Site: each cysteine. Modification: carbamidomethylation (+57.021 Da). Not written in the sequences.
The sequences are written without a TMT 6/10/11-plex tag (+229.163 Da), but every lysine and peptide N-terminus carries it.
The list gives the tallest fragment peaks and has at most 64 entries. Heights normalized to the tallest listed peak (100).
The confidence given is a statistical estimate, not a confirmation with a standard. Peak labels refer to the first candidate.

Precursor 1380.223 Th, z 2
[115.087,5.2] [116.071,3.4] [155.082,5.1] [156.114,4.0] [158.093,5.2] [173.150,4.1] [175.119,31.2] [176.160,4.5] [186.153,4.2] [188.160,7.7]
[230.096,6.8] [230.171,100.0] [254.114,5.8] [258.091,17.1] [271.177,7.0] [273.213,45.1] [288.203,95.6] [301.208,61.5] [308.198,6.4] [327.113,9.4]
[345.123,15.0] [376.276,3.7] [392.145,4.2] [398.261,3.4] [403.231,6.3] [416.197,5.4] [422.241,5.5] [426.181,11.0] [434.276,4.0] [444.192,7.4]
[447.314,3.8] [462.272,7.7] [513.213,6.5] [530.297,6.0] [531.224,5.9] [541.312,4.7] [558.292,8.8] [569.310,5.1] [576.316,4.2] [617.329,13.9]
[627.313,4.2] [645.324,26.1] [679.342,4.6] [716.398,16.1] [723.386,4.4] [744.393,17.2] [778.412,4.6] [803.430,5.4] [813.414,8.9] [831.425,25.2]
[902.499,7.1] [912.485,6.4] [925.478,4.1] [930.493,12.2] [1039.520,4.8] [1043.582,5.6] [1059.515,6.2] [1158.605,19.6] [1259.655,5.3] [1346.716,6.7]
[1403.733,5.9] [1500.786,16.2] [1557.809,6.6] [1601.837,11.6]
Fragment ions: 175.119 y1, 288.203 y2, 403.231 y3, 679.342 y5, 778.412 y6, 925.478 y7, 1039.520 y8, 1346.716 y11, 1403.733 y12, 1500.786 y13, 1601.837 y14, 301.208 b1, 398.261 b2, 558.292 b3, 645.324 b4, 744.393 b5, 831.425 b6, 930.493 b7, 1043.582 b8, 1158.605 b9, 1259.655 b10, 158.093 y1-NH3, 271.177 y2-NH3, 627.313 b4-H2O, 813.414 b6-H2O, 912.485 b7-H2O, 273.213 a1, 530.297 a3, 617.329 a4, 716.398 a5, 803.430 a6, 902.499 a7, 155.082 int PG, 230.096 int PC-CO, 258.091 int PC, 308.198 int PPI, 327.113 int PCS-H2O, 345.123 int PCS, 392.145 int FED, 422.241 int PPIN, 444.192 int PCSV, 462.272 int PGPPI, 531.224 int PCSVS, 569.310 int PPINF, 576.316 int PGPPIN, 230.171 cleaved tag
Putative peptide: APCSVSVLDTPGPPINFVFEDIR (0.99)
Molecular formula: C122[13C]4H196N29[15N]O37S; Monoisotopic mass: 2758.4203 Da; Cleavages seen: 19 of 22; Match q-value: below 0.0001; Protein's organism: Mus musculus; Order not shown by the fragments: P13-I15, F19-E20

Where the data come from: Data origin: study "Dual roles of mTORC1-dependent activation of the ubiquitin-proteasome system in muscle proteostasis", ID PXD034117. The sample was sourced from Mus musculus. Sample details: material: skeletal muscle. Peptides were produced with trypsin as the protease. Measured on Q Exactive HF.